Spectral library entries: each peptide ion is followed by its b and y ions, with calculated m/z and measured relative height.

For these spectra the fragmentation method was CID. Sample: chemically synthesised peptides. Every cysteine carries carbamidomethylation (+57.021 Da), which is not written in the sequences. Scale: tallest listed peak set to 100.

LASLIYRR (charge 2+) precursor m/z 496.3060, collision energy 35
175.119|100 y1,
185.128|31 b2,
272.160|33 b3,
304.187|14 y4²⁺,
331.220|19 y2,
360.729|28 y5²⁺,
385.245|28 b4,
404.245|89 y6²⁺,
409.250|19 b7²⁺,
439.764|58 y7²⁺,
607.367|25 y4,
661.392|11 b6,
720.452|17 y5,
807.484|28 y6,
817.493|97 b7,
878.521|8 y7

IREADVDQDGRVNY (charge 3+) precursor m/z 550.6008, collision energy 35
182.081|6 y1,
296.124|6 y2,
342.687|3 b6²⁺,
362.175|2 y6²⁺,
395.193|5 y3,
400.201|10 b7²⁺,
426.204|8 y7²⁺,
464.230|18 b8²⁺,
470.272|1 b4,
483.717|7 y8²⁺,
521.744|31 b9²⁺,
533.252|4 y9²⁺,
585.299|4 b5,
608.315|17 y5,
628.305|11 b11²⁺,
677.839|19 b12²⁺,
684.367|10 b6,
723.342|19 y6,
734.861|100 b13²⁺,
799.394|9 b7,
851.401|4 y7,
927.453|1 b8

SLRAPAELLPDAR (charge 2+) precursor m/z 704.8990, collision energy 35
246.156|46 y2,
357.224|4 b3,
407.227|1 y7²⁺,
428.262|2 b4,
458.236|3 y4,
571.320|2 y5,
596.352|2 b6,
661.383|1 y12²⁺,
684.404|9 y6,
725.394|8 b7,
838.478|2 b8,
951.562|12 b9,
981.536|11 y9,
1052.573|8 y10,
1163.642|100 b11,
1234.679|3 b12

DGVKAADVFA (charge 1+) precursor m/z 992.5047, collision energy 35
400.219|3 b4,
471.256|7 b5,
542.293|19 b6,
593.293|2 y6,
657.320|30 b7,
721.388|15 y7,
756.389|100 b8,
820.456|2 y8,
877.478|47 y9,
903.457|84 b9

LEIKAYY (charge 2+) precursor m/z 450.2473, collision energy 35
182.081|17 y1,
243.134|47 b2,
345.145|5 y2,
356.218|3 b3,
359.710|2 b6²⁺,
544.277|12 y4,
555.350|2 b5,
657.361|100 y5,
718.413|26 b6,
786.403|9 y6

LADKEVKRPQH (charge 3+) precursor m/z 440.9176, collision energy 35
156.077|28 y1,
185.128|10 b2,
269.148|2 y4²⁺,
300.155|5 b3,
333.196|4 y5²⁺,
381.188|9 y3,
382.730|61 y6²⁺,
392.732|5 b7²⁺,
428.250|12 b4,
447.251|9 y7²⁺,
470.782|8 b8²⁺,
511.299|58 y8²⁺,
519.309|5 b9²⁺,
537.289|27 y4,
557.293|17 b5,
568.812|100 y9²⁺,
583.338|82 b10²⁺,
604.331|85 y10²⁺,
656.361|3 b6,
665.384|5 y5,
764.453|6 y6,
784.456|1 b7,
893.495|2 y7

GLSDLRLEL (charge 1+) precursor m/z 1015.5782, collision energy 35
486.256|2 b5,
530.330|12 y4,
642.357|8 b6,
643.414|100 y5,
755.441|3 b7,
758.441|2 y6,
845.473|1 y7,
884.484|21 b8